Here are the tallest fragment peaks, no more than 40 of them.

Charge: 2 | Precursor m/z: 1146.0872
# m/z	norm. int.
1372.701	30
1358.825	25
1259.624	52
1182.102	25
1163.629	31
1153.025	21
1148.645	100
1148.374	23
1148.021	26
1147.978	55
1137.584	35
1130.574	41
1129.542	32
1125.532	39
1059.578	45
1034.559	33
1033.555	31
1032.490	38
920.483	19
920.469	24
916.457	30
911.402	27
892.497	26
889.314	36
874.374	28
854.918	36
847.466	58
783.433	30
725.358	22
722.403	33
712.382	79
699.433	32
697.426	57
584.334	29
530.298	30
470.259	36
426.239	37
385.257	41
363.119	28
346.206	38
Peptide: VLQEIEAHIEGMEDLQAPLR, probability 0.90
Calculated monoisotopic mass: 2290.1627 Da
Precursor error: -1.3 ppm
Intensity explained: 27%
Bond coverage: 8 of 19
Taxon: Homo sapiens
Measured neutral mass: 2290.160 Da
Order not fixed by the main ion series: V1-E4, E10-D14, L15-A17, P18-R20
Fragment ions:
| m/z | ion |
|---|---|
| 385.257 | y3 |
| 697.426 | y6 |
| 854.918 | y15(2+) |
| 470.259 | b4 |
| 712.382 | b6 |
| 783.433 | b7 |
| 920.483 | b8 |
| 1033.555 | b9 |
| 1137.584 | prec-NH3(2+) |
| 1034.559 | b9 isotope |

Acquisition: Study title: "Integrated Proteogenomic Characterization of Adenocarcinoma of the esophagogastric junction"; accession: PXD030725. Sample organism: Homo sapiens. The sample: material: esophagogastric junction tissue. The digest was prepared with trypsin. Mass spectrometer: autoflex.